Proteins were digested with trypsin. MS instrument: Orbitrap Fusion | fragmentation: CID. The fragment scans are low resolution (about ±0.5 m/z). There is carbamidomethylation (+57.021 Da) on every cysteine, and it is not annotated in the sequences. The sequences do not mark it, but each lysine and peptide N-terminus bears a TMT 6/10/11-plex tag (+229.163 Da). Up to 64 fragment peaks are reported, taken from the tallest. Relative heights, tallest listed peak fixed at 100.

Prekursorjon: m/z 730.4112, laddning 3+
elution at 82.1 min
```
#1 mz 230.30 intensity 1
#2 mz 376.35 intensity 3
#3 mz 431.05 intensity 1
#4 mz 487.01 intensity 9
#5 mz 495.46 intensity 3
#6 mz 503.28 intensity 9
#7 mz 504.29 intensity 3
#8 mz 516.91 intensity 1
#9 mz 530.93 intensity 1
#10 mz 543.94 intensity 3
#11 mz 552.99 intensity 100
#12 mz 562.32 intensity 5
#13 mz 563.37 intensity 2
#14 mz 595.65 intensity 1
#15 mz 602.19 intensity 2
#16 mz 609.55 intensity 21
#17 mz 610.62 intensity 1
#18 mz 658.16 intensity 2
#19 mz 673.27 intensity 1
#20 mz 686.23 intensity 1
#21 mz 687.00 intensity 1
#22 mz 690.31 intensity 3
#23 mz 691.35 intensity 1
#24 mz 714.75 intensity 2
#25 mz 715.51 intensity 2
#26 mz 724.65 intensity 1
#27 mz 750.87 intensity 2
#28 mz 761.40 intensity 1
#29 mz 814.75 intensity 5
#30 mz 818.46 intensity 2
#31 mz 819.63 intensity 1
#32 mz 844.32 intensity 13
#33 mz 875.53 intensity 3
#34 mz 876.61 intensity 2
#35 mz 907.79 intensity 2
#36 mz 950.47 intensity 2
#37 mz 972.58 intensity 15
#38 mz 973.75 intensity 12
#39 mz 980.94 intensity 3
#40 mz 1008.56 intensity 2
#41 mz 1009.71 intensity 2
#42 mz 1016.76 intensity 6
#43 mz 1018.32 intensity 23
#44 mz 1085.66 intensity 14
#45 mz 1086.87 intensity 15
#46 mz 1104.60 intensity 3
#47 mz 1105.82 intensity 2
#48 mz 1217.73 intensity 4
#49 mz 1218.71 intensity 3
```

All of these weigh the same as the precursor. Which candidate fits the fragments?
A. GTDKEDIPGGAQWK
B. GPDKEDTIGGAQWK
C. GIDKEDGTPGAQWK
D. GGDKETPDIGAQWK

A, peptide GTDKEDIPGGAQWK.

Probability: 0.99
Fragment matches:
376.35  y1
487.01  y7++
495.46  b5++
503.28  b3
504.29  b3 M+1
552.99  b6++
562.32  y2
563.37  y2 M+1
609.55  b7++
658.16  b8++
690.31  y3
691.35  y3 M+1
814.75  b12++
844.32  y11++
875.53  y6
876.61  y6 M+1
972.58  y7
973.75  y7 M+1
1085.66  y8
1104.60  b6
1217.73  b7
1218.71  b7 M+1